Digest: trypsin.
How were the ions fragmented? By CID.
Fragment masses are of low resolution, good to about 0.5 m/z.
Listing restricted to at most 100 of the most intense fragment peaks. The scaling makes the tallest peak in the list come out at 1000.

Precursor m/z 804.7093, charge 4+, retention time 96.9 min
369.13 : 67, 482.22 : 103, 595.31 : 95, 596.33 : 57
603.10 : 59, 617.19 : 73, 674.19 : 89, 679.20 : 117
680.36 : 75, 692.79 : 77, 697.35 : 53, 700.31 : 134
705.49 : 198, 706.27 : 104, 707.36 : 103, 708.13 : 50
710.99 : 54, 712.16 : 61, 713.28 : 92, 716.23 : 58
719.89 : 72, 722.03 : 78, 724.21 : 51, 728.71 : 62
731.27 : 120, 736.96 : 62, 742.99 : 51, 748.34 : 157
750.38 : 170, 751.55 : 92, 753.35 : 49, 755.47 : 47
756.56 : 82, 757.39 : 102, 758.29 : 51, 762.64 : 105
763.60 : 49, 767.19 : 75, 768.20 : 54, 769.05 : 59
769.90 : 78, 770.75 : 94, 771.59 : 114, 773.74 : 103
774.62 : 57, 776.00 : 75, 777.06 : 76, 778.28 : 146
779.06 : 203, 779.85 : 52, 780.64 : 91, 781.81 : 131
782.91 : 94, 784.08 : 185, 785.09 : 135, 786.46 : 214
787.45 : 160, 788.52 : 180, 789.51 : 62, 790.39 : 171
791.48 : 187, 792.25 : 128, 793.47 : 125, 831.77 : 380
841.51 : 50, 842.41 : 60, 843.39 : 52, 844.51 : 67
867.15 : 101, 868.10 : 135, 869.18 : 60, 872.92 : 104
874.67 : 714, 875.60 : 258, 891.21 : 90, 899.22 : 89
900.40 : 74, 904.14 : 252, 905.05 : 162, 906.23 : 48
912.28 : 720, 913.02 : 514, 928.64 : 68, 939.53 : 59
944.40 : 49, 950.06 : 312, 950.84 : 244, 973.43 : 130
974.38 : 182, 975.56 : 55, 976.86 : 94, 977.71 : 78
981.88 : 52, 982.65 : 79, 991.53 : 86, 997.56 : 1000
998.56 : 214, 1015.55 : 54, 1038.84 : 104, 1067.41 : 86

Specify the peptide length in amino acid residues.
Its length is 32 residues.

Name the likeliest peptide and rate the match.
1. LLAALLEDEGGNGRPLLQAAKGLAGAVSELLR [confident, 99%]

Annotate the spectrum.
369.13 = b4+ | 482.22 = b5+ | 595.31 = b6+ | 831.77 = y25+++ | 844.51 = y8+ | 867.15 = b17++ | 874.67 = y26+++ | 904.14 = y18++ | 912.28 = y27+++ | 950.06 = y28+++ | 997.56 = y30+++

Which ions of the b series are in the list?
b4, b5, b6 and b17.